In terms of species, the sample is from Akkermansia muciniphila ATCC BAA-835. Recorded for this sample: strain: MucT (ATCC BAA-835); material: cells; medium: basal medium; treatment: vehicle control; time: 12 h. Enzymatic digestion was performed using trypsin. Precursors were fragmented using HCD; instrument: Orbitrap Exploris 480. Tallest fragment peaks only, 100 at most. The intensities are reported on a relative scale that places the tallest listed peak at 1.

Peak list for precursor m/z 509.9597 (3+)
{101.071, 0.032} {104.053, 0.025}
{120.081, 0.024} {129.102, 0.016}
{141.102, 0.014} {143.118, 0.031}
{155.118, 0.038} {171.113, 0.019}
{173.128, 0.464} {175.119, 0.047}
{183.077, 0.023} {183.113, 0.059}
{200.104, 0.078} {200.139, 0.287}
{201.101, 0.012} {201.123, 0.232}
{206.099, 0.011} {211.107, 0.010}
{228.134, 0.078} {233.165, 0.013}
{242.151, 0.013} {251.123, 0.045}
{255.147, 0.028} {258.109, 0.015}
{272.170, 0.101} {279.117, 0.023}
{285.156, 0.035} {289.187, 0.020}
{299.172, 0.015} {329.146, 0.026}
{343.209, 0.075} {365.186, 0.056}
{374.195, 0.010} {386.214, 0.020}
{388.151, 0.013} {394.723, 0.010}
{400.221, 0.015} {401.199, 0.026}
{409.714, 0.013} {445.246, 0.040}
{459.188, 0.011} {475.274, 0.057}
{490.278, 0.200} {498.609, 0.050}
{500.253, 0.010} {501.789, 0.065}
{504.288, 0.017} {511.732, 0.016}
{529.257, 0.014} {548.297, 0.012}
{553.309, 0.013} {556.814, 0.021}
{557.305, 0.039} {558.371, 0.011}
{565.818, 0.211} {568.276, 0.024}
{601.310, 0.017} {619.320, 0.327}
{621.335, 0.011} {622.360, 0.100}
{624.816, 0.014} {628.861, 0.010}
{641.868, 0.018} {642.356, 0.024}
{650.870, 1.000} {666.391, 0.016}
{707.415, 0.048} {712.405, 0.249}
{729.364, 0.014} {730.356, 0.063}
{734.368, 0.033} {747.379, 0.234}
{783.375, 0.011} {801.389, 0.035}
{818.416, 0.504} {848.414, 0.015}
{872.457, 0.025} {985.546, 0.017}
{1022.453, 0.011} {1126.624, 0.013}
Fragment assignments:
175.119 → y1+
394.723 → y6++
445.246 → y7++
501.789 → y8++
565.818 → y9++
622.360 → y10++
650.870 → y11++
707.415 → y12++
228.134 → b2+
285.156 → b3+
386.214 → y6-NH3++
872.457 → y7-NH3+
985.546 → y8-NH3+
556.814 → y9-H2O++
557.305 → y9-NH3++
641.868 → y11-H2O++
642.356 → y11-NH3++
211.107 → b2-NH3+
200.139 → a2+
504.288 → prec-NH3+++
299.172 → internal-GIQ
101.071 → immonium Q
Rank 1: NLGIQLTREQLSR
Conf.: very high
Other contenders: none
Mods: none
Chemical formula: C64H114N22O21
Theoretical neutral mass: 1526.8529 Da
Mass error: +2.9 ppm
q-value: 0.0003
Protein match: Catalase (Amuc_2070, B2UPA8)
Measured neutral mass: 1526.857 Da
Residues the ladder does not order: R8-S12
Likely interfering peptide: SLAQEFAPR (2+), giving b2+ 201.123, y2+ 272.170, y3+ 343.209, b4+ 400.221, y4+ 490.278, y5+ 619.320, y6+ 747.379, y7+ 818.416